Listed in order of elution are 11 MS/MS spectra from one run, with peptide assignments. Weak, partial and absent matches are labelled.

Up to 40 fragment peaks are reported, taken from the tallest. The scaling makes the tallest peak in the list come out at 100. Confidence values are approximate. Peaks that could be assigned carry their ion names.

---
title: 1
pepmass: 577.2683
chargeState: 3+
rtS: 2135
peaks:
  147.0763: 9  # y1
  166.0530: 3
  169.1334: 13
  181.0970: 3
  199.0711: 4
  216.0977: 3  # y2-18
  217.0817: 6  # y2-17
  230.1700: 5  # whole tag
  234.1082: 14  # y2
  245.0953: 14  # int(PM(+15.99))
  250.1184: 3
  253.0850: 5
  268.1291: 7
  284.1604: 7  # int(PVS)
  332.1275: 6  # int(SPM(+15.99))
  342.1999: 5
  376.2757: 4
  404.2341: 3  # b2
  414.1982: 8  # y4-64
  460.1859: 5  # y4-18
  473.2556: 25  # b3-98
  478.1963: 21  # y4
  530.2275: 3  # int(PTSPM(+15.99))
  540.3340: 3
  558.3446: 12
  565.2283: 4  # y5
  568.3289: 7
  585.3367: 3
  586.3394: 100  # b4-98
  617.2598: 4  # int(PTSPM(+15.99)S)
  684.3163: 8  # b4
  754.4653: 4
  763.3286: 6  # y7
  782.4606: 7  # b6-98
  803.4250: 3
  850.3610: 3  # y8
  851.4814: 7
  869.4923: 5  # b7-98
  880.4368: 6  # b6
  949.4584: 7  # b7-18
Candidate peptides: {"(+229.16)-SSS(+79.97)LPVSPTSPM(+15.99)SQ": "90%", "(+229.16)-SSS(+79.97)LPVSPTSP(+15.99)MSQ": "5%"}

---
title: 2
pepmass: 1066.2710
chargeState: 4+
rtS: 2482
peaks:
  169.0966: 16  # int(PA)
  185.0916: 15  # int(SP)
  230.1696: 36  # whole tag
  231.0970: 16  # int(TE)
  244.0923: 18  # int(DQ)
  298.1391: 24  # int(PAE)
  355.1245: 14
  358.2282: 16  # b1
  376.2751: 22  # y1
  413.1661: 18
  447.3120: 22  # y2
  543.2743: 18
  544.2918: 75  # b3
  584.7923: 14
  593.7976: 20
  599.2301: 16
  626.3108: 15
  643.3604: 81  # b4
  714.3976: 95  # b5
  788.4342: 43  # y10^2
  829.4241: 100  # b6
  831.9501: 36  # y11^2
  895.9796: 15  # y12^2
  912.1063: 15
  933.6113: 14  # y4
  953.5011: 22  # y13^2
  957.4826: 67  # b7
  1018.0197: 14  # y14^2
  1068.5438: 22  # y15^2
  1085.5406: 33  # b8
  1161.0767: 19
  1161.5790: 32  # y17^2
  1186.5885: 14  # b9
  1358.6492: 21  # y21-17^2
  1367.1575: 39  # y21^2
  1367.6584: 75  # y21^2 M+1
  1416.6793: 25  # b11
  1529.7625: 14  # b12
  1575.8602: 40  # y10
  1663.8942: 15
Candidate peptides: {"(+229.16)-QADVADQQTTELPAENGETEN(+0.98)QSPASEEEK(+229.16)EAK(+229.16)": "70%", "(+229.16)-QADVADQQTTELPAEN(+0.98)GETENQSPASEEEK(+229.16)EAK(+229.16)": "20%", "(+229.16)-QADVADQQTTELPAENGETENQ(+0.98)SPASEEEK(+229.16)EAK(+229.16)": "10%"}

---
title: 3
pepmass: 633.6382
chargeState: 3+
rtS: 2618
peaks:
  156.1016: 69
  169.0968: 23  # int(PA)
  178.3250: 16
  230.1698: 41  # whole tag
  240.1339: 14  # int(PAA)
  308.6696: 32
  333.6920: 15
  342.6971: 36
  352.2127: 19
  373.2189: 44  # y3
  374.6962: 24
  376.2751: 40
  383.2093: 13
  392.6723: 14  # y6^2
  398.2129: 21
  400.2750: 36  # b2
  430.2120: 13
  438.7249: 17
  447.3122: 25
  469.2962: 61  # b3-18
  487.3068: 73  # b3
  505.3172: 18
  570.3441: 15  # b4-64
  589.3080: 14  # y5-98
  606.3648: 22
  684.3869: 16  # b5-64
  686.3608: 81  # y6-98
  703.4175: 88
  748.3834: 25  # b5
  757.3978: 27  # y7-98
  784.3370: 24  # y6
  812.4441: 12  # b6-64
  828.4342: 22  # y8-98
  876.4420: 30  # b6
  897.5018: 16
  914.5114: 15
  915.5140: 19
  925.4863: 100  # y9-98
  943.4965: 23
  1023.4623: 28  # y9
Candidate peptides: {"(+229.16)-LGSM(+15.99)NQPAAPFS(+79.97)PTR": "99%"}

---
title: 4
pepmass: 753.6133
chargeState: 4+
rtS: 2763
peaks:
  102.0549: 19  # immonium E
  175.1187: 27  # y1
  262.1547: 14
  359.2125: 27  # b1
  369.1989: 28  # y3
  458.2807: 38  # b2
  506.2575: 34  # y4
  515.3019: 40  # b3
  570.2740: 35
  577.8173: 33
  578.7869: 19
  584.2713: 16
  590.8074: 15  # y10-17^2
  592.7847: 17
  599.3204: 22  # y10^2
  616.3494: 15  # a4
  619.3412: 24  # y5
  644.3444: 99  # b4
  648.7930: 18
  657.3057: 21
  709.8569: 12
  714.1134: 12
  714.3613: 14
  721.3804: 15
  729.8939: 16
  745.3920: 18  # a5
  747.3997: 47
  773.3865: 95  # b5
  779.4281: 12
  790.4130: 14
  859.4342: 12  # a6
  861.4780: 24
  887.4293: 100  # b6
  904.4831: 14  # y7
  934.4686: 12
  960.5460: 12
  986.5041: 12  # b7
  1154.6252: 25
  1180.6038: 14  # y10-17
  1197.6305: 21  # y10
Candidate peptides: {"(+229.16)-EVGEENVS(+79.97)EEVFRGHVRQ(+0.98)LHGHR at M+1": "90%"}

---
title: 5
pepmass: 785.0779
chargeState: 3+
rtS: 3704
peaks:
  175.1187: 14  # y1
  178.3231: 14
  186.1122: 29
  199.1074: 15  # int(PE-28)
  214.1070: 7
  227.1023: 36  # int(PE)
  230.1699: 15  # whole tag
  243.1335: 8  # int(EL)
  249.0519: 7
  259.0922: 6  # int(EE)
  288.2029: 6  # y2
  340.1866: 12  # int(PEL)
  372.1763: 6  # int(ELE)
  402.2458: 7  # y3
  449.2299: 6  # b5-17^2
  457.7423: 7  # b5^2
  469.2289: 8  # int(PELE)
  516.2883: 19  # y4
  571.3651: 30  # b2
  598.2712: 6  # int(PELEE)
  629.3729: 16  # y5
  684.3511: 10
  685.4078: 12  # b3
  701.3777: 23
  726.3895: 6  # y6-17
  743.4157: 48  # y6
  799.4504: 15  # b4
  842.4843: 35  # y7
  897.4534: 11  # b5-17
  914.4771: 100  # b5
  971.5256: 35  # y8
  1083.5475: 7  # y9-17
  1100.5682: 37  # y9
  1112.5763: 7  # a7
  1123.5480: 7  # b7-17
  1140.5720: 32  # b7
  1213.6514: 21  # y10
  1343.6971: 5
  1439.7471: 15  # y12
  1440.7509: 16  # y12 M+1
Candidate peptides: {"(+229.16)-IK(+100.02)NNDPELEEVNLNNIR": "90%"}

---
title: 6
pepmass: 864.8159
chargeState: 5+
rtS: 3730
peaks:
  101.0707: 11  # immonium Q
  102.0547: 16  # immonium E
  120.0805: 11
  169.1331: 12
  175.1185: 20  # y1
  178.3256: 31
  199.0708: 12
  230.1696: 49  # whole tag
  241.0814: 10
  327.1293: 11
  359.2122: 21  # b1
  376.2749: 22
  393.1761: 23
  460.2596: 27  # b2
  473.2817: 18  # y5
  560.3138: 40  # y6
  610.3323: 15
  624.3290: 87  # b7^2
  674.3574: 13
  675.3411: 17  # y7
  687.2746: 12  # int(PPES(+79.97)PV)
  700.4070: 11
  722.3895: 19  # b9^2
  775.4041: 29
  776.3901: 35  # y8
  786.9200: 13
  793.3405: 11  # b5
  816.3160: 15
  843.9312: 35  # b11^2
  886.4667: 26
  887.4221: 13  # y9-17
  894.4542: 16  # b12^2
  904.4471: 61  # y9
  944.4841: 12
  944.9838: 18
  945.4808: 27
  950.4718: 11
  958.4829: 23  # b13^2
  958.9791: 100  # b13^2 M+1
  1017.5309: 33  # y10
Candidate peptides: {"(+229.16)-ETPSC(+45.99)PK(+229.16)PVQDTQPPES(+79.97)PVENSEQLLQTN(+0.98)SGAVAR at M+1": "85%", "something else": "15%"}

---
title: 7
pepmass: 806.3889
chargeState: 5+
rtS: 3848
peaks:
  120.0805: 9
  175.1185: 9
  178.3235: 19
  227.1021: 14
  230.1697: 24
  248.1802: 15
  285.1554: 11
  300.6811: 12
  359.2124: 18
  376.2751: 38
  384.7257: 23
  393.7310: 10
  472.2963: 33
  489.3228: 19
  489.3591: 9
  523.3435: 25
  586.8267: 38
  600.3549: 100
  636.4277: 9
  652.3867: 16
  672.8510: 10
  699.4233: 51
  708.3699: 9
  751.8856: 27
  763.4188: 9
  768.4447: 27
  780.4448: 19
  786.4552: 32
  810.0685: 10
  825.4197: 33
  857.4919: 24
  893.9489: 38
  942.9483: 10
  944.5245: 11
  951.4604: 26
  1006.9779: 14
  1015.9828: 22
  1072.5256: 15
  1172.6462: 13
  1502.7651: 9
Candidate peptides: none found

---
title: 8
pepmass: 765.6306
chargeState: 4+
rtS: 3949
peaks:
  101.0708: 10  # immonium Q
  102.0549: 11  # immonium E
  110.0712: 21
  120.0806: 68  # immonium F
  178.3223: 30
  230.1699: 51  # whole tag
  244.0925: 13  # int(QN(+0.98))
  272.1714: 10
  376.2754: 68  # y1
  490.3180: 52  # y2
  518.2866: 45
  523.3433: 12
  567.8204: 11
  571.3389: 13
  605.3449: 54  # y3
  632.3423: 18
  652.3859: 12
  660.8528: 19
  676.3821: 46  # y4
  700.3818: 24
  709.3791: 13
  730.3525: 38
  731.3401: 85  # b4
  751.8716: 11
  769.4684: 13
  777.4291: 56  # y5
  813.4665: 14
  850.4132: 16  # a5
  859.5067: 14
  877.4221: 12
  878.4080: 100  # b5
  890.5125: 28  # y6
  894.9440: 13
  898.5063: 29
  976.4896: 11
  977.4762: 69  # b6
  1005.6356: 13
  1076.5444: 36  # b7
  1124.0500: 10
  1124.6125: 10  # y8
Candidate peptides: {"(+229.16)-EEQN(+0.98)FVVQNEINNM(+15.99)SFLTADNK(+229.16)": "60%", "(+229.16)-EEQ(+0.98)NFVVQNEINNM(+15.99)SFLTADNK(+229.16)": "40%"}

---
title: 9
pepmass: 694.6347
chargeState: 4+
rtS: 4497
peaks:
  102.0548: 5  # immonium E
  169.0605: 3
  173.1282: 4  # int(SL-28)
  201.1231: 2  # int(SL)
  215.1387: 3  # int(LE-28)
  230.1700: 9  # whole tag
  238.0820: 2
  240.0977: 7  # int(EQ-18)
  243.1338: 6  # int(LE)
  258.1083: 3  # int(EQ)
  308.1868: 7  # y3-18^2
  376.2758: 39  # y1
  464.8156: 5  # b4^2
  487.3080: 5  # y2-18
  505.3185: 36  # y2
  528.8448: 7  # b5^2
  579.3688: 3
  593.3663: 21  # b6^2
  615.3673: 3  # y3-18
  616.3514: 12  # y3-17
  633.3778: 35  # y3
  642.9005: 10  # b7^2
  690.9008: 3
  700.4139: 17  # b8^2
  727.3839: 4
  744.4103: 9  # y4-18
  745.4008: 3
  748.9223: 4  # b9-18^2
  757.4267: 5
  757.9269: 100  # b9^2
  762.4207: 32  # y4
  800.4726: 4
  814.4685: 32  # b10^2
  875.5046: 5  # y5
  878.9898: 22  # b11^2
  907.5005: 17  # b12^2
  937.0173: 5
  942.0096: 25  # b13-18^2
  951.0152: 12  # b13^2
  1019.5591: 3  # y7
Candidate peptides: {"(+229.16)-VK(+229.16)LEQQ(+0.98)VDDLEGSLEQEK(+229.16)": "95%", "(+229.16)-VK(+229.16)LEQ(+0.98)QVDDLEGSLEQEK(+229.16)": "5%"}

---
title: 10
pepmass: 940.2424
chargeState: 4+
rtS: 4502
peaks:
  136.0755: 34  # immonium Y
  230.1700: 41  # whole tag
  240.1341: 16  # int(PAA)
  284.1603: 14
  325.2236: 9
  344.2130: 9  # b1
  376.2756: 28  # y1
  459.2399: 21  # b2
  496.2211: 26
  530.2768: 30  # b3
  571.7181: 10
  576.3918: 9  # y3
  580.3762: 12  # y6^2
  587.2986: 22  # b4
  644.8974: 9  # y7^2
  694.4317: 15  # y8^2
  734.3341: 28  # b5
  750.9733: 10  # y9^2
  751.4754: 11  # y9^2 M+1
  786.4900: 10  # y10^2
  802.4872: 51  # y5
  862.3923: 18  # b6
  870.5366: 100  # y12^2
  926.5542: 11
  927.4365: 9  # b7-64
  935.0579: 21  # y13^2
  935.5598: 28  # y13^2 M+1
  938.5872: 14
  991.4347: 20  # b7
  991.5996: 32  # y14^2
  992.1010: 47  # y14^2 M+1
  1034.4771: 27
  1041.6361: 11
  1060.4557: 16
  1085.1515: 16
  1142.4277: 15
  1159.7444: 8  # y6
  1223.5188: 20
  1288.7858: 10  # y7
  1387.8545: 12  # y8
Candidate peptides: {"(+229.16)-NDAGM(+15.99)QEC(+45.99)YATLSVLEPAAIVEK(+229.16)PESIK(+229.16) at M+2": "99%"}

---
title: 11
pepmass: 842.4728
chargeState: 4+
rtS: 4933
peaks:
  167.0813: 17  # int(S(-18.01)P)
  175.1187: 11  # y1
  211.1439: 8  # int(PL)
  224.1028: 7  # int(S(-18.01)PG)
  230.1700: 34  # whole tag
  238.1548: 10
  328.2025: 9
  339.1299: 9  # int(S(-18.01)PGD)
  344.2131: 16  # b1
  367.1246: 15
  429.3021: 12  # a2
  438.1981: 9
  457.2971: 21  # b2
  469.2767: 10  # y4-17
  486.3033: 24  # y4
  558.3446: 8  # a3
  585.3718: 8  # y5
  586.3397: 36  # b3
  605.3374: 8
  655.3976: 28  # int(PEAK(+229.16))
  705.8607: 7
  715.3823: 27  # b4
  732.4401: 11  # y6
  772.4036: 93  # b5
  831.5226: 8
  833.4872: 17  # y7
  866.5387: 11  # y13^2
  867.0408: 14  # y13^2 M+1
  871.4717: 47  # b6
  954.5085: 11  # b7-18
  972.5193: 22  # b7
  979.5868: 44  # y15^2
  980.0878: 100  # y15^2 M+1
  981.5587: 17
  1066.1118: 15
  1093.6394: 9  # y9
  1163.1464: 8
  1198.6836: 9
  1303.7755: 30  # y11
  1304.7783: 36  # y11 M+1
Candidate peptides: {"(+229.16)-NLEEGVTVS(-18.01)PGDPEAK(+229.16)PLIFTFVPTLR": "65%", "(+229.16)-NLEEGVTVSPGD(-18.01)PEAK(+229.16)PLIFTFVPTLR": "20%", "something else": "15%"}

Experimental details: Species of origin: Mus musculus. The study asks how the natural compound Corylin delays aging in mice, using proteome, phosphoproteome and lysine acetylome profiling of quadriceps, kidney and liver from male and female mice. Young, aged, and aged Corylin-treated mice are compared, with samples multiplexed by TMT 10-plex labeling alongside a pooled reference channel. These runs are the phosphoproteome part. Sample details: strain: C57BL/6J; material: quadriceps muscle; extract: TiO2 phosphopeptide enrichment (acetyl-lysine flow-through); sex: female; mixed groups: young, aged, aged + Corylin, pooled reference. Digested with trypsin. The peptides were measured on Orbitrap Fusion Lumos.